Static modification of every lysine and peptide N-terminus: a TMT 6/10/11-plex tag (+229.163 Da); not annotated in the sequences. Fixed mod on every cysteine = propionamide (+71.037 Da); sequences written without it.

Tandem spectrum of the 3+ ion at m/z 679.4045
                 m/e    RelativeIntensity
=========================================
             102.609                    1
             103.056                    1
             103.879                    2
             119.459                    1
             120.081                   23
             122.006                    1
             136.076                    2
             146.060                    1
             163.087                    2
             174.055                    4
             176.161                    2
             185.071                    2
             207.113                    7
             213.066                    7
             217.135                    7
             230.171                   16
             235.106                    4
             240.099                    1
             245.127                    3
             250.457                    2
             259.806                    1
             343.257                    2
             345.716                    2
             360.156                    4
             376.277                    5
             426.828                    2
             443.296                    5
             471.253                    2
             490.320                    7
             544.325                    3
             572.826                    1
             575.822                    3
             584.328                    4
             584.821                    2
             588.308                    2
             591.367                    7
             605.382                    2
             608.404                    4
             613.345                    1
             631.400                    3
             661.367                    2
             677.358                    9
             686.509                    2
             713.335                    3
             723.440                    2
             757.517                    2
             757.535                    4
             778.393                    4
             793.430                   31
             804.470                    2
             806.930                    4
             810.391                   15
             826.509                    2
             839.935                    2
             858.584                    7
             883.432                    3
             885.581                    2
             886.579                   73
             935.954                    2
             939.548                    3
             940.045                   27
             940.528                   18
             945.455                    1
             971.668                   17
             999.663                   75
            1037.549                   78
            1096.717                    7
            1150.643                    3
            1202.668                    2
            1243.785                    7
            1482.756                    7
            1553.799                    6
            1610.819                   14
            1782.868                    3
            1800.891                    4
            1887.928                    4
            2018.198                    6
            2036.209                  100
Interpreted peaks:
376.28,y1 +K
490.32,y2 +N
591.37,y3 +T
793.43,y5 +N(+0.98)S
1037.55,y7 +PF
1150.64,y8 +I
575.82,y8++
757.54,b3 +KVA
886.58,b4 +E
999.66,b5 +I
1096.72,b6 +P
1243.79,b7 +F
858.58,a4
971.67,a5
2036.21,prec
217.14,internal-PF-CO
245.13,internal-PF
360.16,internal-PFN(+0.98)
120.08,imm F
230.17,intact tag
Proposed sequence: KVAEIPFN(+0.98)STNK
Probability correct: 85%
Also possible: other [15%]
Modified residues: deamidation on N8; Monoisotopic mass: 2035.1922 Da; Mass error: -0.3 ppm; Explained intensity: 68%; Bond coverage: 8 of 11

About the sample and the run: Origin (species): Mus musculus. Sample details: material: brain myelin; mixed conditions: wild type and FA2H knockout at 6, 13 and 17 months. Protein cleavage by trypsin. Spectrometer: LTQ Orbitrap Velos. Where isotope peaks gave a fragment's charge, it was converted to its singly charged m/z.